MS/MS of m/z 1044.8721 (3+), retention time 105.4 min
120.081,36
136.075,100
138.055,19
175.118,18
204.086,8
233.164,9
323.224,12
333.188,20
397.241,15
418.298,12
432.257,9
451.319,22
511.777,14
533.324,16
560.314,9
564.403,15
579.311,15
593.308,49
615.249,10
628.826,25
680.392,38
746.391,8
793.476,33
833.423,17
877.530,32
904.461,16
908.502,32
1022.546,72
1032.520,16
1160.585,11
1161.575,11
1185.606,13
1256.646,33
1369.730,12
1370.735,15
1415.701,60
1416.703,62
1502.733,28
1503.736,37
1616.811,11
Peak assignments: y1 +R = 175.118, y3 +SA = 333.188, y4 +V = 432.257, y5 +Q = 560.314, y6 +W = 746.391, y7 +S = 833.423, y8 +A = 904.461, y9 +Q = 1032.520, y10 +Q = 1160.585, y13 +PSA = 1415.701, y14 +S = 1502.733, b1 +(+304.21)-I = 418.298, b2 +D = 533.324, b3 +F = 680.392, b4 +L = 793.476, b5 +N(+0.98) = 908.502, b6 +N = 1022.546, b7 +Y = 1185.606, b8 +A = 1256.646, b9 +L = 1369.730, F immonium = 120.081, Y immonium = 136.075, b9 isotope = 1370.735, y13 isotope = 1416.703, y14 isotope = 1503.736
Likeliest peptide: (+304.21)-IDFLN(+0.98)NYALFLSPSAQQASWQVSAR isolated at M+1, probability 90%
Modified residues: a TMTpro tag on the N-terminus and deamidation on N5; Chemical formula: C137[13C]7H216N34[15N]2O42; Intensity explained: 73%; Backbone bonds with an ion: 20 of 24; Protein match: Apolipoprotein B-100 (APOB, P04114); Protein's organism: Homo sapiens; Neutral mass: 3131.594 Da (M+1 peak)

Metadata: The biological material was derived from Homo sapiens. The proteins had been digested by trypsin. MS instrument: Orbitrap Exploris 480 | fragmentation: HCD.